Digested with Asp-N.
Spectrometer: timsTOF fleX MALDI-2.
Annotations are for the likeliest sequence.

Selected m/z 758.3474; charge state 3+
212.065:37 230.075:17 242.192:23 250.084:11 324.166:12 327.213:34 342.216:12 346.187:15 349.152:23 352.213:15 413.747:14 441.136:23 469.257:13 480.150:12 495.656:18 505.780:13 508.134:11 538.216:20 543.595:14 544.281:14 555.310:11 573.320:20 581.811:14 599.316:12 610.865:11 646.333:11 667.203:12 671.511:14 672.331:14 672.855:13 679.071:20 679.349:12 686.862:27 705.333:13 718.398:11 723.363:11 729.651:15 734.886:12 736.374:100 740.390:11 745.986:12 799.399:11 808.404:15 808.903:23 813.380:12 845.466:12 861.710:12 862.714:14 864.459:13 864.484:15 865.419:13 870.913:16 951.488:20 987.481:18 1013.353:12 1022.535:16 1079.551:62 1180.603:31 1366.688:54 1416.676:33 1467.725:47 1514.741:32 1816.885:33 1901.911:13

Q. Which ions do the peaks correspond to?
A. 736.374 = y6, 1079.551 = y10, 1366.688 = y12, 1467.725 = y13, 212.065 = b2-H2O, 1180.603 = y11, 441.136 = b4-NH3, 349.152 = internal SNF, 951.488 = y8, 573.320 = y5, 230.075 = b2, 1022.535 = y9, 346.187 = y3, 581.811 = y11-H2O^2+, 864.459 = y7, 799.399 = y14-NH3^2+

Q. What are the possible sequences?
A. DNNNSNFTWTGASKYNLNGR
Conf.: near certain, 99%

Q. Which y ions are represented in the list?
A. y3, y5, y6, y7, y8, y9, y10, y11, y12 and y13.

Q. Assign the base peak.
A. m/z 736.374 is due to y6, that is, the last 6 residues (YNLNGR), charge 1+.

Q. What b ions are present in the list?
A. b2.